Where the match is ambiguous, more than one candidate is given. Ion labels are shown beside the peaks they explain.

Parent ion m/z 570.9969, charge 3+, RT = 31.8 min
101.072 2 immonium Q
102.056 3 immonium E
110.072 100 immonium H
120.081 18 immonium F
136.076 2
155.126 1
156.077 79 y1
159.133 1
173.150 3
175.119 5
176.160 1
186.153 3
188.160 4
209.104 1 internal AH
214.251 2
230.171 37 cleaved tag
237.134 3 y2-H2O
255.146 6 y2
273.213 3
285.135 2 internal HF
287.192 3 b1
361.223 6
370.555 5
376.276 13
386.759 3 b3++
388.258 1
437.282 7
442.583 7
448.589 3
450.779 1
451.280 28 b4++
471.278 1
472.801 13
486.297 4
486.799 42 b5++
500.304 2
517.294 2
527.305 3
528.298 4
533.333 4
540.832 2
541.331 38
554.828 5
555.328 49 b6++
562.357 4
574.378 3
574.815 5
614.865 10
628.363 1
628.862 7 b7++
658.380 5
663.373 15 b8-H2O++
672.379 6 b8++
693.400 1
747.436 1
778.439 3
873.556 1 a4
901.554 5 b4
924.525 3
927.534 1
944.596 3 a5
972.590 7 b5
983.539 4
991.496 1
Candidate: [TMT6plex]-GK[TMT6plex]QEAHFSLVH
Chance of being right: 99%
Other candidates: none close
Modified residues: a TMT 6/10/11-plex tag on the N-terminus and a TMT 6/10/11-plex tag on K2
Calculated mass: 1709.9619 Da
Matched intensity: 69%
Cleavages seen: 9 of 10
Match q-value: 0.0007
Observed mass: 1709.969 Da
Cleavage: one end was not made by the enzyme
Order not fixed by the main ion series: K2-Q3

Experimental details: Material from Mus musculus was analysed. Experimental condition: material: skeletal muscle. Peptides were generated by digestion with trypsin. The instrument in this experiment was Q Exactive HF.